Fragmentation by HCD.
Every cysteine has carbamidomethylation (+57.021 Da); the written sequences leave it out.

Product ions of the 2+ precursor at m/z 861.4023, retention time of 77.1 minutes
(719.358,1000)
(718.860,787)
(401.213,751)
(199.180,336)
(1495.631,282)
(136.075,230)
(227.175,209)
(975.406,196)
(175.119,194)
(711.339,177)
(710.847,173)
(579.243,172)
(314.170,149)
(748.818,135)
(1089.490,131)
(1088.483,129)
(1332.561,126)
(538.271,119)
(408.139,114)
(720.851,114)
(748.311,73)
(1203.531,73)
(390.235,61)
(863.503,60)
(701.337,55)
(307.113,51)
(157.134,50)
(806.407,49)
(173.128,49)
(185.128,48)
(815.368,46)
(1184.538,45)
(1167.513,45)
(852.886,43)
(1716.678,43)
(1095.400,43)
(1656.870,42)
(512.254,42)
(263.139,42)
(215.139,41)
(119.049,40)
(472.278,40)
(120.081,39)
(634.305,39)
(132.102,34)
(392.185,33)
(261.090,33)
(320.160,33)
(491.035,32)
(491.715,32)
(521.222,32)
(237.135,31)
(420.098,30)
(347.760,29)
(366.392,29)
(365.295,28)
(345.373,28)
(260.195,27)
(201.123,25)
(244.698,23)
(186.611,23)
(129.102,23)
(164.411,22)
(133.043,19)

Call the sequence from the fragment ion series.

Taking the precursor at m/z 861.4023 with its charge of 2+, we get a neutral mass of 1720.790 Da.

Starting from water plus a proton (19.018), the y series reads from the C-terminus:
y1 175.119: +156.101 = R
y3 401.213: +226.094 = a gap that fits E + P (order open)
y4 538.271: +137.058 = H
y5 701.337: +163.066 = Y
y6 815.368: +114.031 = N
y7 975.406: +160.038 = C(+57.02)
y8 1088.483: +113.077 = L/I
y10 1332.561: +244.078 = a gap that fits D + E, or M(+15.99) + P (order open)
y11 1495.631: +163.070 = Y
Gap from the last y ion to MH+: 226.17 = possibly L/I + L/I

Series: b; read from: N-terminus; start: a proton (1.007):
b2 227.175: +226.168 = possibly L/I + L/I
b3 390.235: +163.060 = Y
b5 634.305: +244.070 = a gap that fits D + E, or M(+15.99) + P (order open)
b? 1184.538: +550.233 = an unassigned stretch

These singly charged ions give only part of the sequence: {226.168}Y{244.070}LCNYH{226.094}R. Read L as L or I.

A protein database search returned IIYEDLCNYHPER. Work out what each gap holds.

226.168 Da is II, whose residues add up to 226.168.
244.070 Da is ED, whose residues add up to 244.070.
226.094 Da is PE, whose residues add up to 226.095.
Peptide mass: 1720.788 Da (calculated).

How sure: secure, 99%
Fragment assignments:
- y1, 175.119
- y3, 401.213
- y4, 538.271
- y5, 701.337
- y6, 815.368
- y7, 975.406
- y8, 1088.483
- y9, 1203.531
- y10, 1332.561
- y11, 1495.631
- y11++, 748.311
- b2, 227.175
- b3, 390.235
- b5, 634.305
- b9, 1184.538
- b9-NH3, 1167.513
- a2, 199.180
- precursor-NH3++, 852.886
- internal YED, 408.139
- internal IYED, 521.222
- imm C(cam), 133.043
- imm Y, 136.075
- y8 iso1, 1089.490